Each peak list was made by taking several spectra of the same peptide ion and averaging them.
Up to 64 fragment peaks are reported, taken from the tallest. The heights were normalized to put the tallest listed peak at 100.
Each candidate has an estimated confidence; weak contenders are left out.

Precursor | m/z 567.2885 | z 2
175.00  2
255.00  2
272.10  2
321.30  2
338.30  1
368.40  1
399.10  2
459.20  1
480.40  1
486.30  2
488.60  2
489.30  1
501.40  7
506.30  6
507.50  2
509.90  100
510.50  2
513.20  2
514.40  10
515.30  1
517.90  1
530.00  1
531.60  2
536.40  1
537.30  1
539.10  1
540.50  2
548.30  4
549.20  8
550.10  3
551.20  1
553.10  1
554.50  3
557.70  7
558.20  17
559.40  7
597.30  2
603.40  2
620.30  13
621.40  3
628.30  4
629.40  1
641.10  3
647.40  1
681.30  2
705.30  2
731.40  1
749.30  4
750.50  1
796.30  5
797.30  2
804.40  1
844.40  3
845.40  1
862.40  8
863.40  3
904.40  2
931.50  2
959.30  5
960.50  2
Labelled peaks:
mz,ion
506.30,y(4)
620.30,y(5)
749.30,y(6)
862.40,y(7)
509.90,y(8)^2
272.10,b(2)
514.40,b(4)
628.30,b(5)
796.30,b(7)
959.30,b(8)
844.40,y(7)-18
255.00,b(2)-17
558.20,p-18^2
515.30,b(4)+i
621.40,y(5)+i
629.40,b(5)+i
797.30,b(7)+i
863.40,y(7)+i
Candidate peptides:
* DRLENPAYR | 99%
Mods: none; Formula: C48H76N16O16; Theoretical neutral mass: 1132.5625 Da; Bond coverage: 7 of 8; Protein: Putative glycine dehydrogenase (decarboxylating), mitochondrial (gcv2, Q09785); Protein positions: 370-378; Residues whose order the peaks leave open: P6-A7

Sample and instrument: Derived from Schizosaccharomyces pombe. How were the ions fragmented? By CID. Fragment masses are of low resolution, good to about 0.5 m/z.